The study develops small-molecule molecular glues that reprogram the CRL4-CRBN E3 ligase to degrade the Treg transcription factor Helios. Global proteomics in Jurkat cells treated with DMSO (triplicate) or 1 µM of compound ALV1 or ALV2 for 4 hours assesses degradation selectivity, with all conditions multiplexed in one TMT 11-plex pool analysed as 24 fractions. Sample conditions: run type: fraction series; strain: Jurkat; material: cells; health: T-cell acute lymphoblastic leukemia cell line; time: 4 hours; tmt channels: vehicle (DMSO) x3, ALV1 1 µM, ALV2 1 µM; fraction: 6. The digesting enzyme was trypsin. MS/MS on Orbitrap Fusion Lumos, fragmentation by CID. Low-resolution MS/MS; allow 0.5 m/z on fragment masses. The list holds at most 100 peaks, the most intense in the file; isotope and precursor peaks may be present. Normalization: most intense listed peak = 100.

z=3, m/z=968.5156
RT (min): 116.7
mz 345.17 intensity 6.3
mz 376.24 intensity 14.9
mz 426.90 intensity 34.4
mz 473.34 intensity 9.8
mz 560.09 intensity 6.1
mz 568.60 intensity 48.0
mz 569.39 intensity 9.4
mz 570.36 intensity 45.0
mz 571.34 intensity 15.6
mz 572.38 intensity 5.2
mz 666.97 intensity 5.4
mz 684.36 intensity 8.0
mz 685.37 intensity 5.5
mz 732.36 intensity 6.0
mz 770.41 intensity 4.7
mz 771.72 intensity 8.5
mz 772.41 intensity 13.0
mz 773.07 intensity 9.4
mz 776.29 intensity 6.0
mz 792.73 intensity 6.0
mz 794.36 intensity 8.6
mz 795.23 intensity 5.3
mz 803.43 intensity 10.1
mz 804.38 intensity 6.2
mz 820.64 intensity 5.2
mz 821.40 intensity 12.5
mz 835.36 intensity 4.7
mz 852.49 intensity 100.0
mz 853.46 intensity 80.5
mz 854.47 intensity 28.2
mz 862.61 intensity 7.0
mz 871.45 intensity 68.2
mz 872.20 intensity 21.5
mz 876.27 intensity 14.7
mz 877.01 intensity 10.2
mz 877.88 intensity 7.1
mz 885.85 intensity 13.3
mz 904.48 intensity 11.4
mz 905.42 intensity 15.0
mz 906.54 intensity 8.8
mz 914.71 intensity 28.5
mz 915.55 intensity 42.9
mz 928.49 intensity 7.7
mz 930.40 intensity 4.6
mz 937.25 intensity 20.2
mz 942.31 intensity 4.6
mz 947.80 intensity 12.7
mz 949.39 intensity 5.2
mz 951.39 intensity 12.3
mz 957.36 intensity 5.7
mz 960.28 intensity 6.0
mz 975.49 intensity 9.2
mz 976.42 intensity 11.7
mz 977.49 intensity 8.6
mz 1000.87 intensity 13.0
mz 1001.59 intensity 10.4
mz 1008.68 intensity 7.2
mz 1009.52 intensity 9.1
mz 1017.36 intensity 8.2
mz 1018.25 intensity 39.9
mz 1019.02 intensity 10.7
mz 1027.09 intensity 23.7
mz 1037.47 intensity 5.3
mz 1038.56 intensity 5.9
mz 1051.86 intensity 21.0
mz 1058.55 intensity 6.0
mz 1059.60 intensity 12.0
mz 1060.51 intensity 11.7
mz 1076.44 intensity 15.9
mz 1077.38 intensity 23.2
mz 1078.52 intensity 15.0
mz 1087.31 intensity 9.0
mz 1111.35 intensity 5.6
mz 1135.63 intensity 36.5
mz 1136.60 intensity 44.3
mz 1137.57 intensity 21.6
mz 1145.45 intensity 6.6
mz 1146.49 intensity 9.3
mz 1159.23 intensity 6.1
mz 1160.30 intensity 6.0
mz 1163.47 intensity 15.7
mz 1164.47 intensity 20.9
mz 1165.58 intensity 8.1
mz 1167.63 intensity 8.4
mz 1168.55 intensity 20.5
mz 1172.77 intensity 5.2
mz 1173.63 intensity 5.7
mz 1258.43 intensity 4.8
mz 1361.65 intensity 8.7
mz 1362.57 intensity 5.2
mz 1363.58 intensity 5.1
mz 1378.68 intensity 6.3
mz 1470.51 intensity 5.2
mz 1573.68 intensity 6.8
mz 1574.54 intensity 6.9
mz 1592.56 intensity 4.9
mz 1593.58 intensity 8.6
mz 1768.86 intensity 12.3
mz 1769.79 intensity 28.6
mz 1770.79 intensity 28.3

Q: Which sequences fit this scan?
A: YDIPATAATATSPTPNPVPSVPANPPK(+229.16)
Chance of being right: 0.99
Not ruled out: n/a

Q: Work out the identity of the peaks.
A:
y(1) 376.24
y(2) 473.34
y(3) 570.36
y(4) 684.36
y(6) 852.49
y(6)++ 426.90
y(8) 1038.56
y(9) 1135.63
y(9)++ 568.60
y(13)++ 772.41
y(15)++ 871.45
y(16)++ 914.71
y(18)++ 1000.87
y(22)++ 1172.77
b(7) 732.36
b(8) 803.43
b(9) 904.48
b(10) 975.49
b(11) 1076.44
b(12) 1163.47
b(14) 1361.65
b(18) 1768.86
b(24)++ 1167.63
b(10)-H2O 957.36
b(11)-H2O 1058.55
b(12)-H2O 1145.45
y(3) iso1 571.34
b(8) iso1 804.38
b(14) iso1 1362.57